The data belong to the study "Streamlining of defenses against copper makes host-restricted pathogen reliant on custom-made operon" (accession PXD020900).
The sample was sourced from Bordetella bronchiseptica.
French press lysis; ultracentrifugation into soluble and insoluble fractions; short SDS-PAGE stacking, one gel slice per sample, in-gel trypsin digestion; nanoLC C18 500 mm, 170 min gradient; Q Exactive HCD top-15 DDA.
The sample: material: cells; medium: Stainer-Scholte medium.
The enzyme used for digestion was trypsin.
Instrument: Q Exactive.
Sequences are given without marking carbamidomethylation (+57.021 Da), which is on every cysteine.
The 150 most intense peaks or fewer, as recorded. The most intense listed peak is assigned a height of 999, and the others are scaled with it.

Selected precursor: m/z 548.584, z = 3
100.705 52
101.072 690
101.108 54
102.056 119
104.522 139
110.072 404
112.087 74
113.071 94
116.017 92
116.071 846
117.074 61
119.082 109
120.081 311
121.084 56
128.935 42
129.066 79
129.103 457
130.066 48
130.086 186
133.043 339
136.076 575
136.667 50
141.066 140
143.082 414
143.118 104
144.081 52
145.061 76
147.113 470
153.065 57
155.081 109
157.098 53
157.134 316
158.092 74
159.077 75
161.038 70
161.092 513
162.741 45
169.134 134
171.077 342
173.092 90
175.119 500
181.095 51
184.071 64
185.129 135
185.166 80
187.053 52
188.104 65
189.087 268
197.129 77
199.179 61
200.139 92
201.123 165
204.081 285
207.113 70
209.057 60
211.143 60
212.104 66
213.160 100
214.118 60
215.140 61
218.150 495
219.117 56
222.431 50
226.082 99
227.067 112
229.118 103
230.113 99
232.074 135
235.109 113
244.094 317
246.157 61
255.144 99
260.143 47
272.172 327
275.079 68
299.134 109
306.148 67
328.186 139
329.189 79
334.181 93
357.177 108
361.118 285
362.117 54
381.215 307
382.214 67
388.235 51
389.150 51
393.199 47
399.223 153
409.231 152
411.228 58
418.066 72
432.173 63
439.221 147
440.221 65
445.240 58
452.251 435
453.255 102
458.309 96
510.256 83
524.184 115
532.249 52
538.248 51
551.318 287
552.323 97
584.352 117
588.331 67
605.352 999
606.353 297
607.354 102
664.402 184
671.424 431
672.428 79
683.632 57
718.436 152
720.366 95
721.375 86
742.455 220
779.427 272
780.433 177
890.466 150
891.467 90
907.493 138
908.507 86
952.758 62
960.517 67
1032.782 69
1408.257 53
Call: CAEYCNQLPVHPR
Conf.: firm, 99%
Mods: only the fixed ones
Formula: C69H106N22O21S2
Share of listed intensity explained: 29%
Backbone bonds with an ion: 8 of 12
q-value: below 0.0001
Protein's organism: Bordetella bronchiseptica
Neutral mass: 1642.730 Da
Order not fixed by the main ion series: C1-A2, C5-Q7, P9-V10
Ion assignments: imm(Q) = 101.07, imm(E) = 102.06, imm(H) = 110.07, imm(R-NH3) = 112.09, a1 = 133.04, imm(Y) = 136.08, y1-NH3 = 158.09, y1 = 175.12, a2 = 204.08, b2 = 232.07, y2-NH3 = 255.14, y2 = 272.17, b3 = 361.12, y3 = 409.23, b4 = 524.18, y5-NH3 = 588.33, y5 = 605.35, y5 iso1 = 606.35, y5 iso2 = 607.35, y6 = 718.44